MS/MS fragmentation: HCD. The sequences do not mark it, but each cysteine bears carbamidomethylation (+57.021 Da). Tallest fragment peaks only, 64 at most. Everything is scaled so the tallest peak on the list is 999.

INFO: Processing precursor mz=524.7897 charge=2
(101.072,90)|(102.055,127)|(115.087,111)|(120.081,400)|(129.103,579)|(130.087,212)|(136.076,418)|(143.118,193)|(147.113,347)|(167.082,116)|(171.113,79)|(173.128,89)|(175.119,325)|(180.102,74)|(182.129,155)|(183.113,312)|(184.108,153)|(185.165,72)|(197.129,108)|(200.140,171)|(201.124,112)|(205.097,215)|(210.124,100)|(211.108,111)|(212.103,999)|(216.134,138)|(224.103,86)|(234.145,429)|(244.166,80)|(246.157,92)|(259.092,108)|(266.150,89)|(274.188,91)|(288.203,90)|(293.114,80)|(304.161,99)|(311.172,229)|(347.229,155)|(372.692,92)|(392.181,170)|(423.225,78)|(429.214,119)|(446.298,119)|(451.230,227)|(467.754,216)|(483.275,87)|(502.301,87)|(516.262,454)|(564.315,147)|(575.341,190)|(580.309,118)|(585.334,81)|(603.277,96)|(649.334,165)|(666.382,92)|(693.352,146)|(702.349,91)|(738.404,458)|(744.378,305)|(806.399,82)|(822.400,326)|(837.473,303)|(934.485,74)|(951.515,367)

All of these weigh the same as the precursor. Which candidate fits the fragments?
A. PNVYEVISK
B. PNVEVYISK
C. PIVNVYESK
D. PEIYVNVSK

A, that is, PNVYEVISK.

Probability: 99%
Peaks accounted for:
mz,ion
147.113,y1
234.145,y2
347.229,y3
446.298,y4
575.341,y5
738.404,y6
837.473,y7
951.515,y8
212.103,b2
311.172,b3
603.277,b5
702.349,b6
129.103,y1-H2O
130.087,y1-NH3
216.134,y2-H2O
934.485,y8-NH3
184.108,a2
173.128,int. IS-CO
183.113,int. IS-H2O
201.124,int. IS
293.114,int. YE
392.181,int. VYE
102.055,imm. E
136.076,imm. Y